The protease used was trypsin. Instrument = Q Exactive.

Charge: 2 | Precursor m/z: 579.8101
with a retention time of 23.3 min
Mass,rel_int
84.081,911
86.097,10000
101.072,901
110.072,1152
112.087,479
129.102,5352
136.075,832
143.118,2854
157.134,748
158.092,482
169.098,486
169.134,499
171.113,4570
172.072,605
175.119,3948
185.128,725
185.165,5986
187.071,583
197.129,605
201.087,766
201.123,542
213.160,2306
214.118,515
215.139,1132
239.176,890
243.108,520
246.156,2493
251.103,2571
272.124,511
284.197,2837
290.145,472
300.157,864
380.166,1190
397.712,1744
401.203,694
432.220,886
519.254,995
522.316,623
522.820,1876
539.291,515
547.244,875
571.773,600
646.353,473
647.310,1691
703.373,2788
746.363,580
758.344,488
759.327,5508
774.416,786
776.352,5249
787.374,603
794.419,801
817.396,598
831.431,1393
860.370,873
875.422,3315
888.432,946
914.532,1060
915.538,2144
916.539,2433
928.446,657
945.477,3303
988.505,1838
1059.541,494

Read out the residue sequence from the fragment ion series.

The precursor appears at m/z 579.8101 with charge 2+; its neutral mass is 1157.606 Da.

From a start of water plus a proton (19.018), the y ions read from the C-terminal end:
y1 175.119: +156.101 = R
y3 432.220: +257.101 = a gap that may be A + W, or C(+57.02) + P, or E + Q (this step gives no order)
y4 519.254: +87.034 = S
y5 647.310: +128.056 = Q
y6 776.352: +129.042 = E
y7 875.422: +99.070 = V
y8 988.505: +113.083 = L/I
y9 1059.541: +71.036 = A
Mass difference, last y ion to MH+: 99.07 = V

b ions read from the N-terminal end; the starting point is a proton (1.007):
b2 171.113: +170.106 = a gap that may be A + V, or G + L/I (this step gives no order)
b3 284.197: +113.084 = L/I

Result: VALVEQS(257.101 Da)R, incomplete where a mass is shown. Each L may be isoleucine.

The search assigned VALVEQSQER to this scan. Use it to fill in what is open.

The gap of 257.101 is QE, calculated 257.101.
Peptide mass: 1157.604 Da (calculated).

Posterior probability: 99%
Matched peaks:
- imm(L/I), 86.097
- imm(Q), 101.072
- imm(R-NH3), 112.087
- a2, 143.118
- int. AL-CO, 157.134
- y1-NH3, 158.092
- b2, 171.113
- y1, 175.119
- int. AL, 185.128
- b3, 284.197
- y6-NH3^2+, 380.166
- y3, 432.220
- y4, 519.254
- y5, 647.310
- y6-H2O, 758.344
- y6-NH3, 759.327
- y6, 776.352
- y7, 875.422
- y8, 988.505
- y9, 1059.541
Probably co-isolated: IVNGAGGTEIAR [z=2] - b2 213.160, y2 246.156, y6 646.353, y7 703.373, y9 831.431, y10 945.477